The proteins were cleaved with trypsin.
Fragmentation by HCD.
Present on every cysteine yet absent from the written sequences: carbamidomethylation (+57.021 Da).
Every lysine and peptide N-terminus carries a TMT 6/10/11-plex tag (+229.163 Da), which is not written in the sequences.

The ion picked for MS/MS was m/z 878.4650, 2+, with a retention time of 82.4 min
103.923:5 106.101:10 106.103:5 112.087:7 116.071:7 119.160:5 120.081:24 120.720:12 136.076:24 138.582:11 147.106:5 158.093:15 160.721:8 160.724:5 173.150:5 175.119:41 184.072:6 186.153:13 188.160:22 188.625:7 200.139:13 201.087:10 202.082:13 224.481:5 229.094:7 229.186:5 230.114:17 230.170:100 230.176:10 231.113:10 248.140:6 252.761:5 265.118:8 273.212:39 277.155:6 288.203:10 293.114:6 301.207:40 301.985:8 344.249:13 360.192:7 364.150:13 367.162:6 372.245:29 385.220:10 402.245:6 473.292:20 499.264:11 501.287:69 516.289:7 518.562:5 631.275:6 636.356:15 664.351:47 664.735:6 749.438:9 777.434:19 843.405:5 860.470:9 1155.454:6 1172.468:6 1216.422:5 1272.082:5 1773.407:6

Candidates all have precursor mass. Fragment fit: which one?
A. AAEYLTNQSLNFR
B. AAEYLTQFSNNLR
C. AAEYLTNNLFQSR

B, sequence AAEYLTQFSNNLR. Totals of matched b and y ions: 7 for A, 9 for B and 6 for C.

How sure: 99%
Annotated peaks: 112.087 (R-NH3 immonium) | 120.081 (F immonium) | 136.076 (Y immonium) | 158.093 (y1-NH3) | 175.119 (y1) | 184.072 (internal SN-H2O) | 201.087 (internal AE) | 202.082 (internal SN) | 229.094 (internal NN) | 230.114 (internal TQ) | 230.170 (intact tag) | 265.118 (internal EY-CO) | 273.212 (a1) | 277.155 (internal YL) | 288.203 (y2) | 293.114 (internal EY) | 301.207 (b1) | 344.249 (a2) | 364.150 (internal AEY) | 372.245 (b2) | 385.220 (y3-NH3) | 402.245 (y3) | 473.292 (a3) | 499.264 (y4-NH3) | 501.287 (b3) | 516.289 (y4) | 636.356 (a4) | 664.351 (b4) | 749.438 (a5) | 777.434 (b5) | 860.470 (b6-H2O)